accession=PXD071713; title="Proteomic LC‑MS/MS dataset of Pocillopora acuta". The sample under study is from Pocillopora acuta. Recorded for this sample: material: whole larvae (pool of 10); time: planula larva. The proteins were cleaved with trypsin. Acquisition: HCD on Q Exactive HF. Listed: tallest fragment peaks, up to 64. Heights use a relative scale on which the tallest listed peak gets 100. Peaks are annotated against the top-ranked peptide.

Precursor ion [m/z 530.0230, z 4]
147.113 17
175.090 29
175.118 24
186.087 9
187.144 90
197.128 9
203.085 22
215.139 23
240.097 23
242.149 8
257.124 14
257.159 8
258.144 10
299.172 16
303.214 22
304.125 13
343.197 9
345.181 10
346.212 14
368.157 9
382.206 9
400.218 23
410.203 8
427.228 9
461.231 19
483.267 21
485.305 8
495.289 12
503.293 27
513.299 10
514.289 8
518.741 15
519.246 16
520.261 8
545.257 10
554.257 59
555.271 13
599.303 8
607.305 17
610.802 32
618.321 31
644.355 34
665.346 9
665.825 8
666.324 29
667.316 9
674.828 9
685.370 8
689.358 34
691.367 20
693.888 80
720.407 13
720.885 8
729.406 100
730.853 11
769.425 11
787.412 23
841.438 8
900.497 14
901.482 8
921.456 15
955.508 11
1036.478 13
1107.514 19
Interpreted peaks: 147.113 [y1], 346.212 [y3], 483.267 [y4], 691.367 [y6], 921.456 [y8], 461.231 [y8^2+], 1036.478 [y9], 518.741 [y9^2+], 1107.514 [y10], 554.257 [y10^2+], 610.802 [y11^2+], 674.828 [y12^2+], 215.139 [b2], 343.197 [b3], 400.218 [b4], 513.299 [b5], 769.425 [b7], 257.159 [y2-H2O], 258.144 [y2-NH3], 545.257 [y10-H2O^2+], 665.825 [y12-H2O^2+], 666.324 [y12-NH3^2+], 197.128 [b2-H2O], 382.206 [b4-H2O], 495.289 [b5-H2O], 187.144 [a2], 485.305 [a5], 186.087 [internal QG], 242.149 [internal IQ], 257.124 [internal QQ], 299.172 [internal IQG], 368.157 [internal TEH], 427.228 [internal QGLQ], 519.246 [y9^2+ 13C]
Top hit: TIQGLQQQIADTEHAHAQK
Posterior probability: 0.99
Chemical formula: C89H145N29O31
Theoretical neutral mass: 2116.0661 Da
Error: -1.5 ppm
Share of listed intensity explained: 49%
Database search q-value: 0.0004
Neutral mass: 2116.063 Da
Order not shown by the fragments: T1-I2, T12-E13, H14-A15, A17-Q18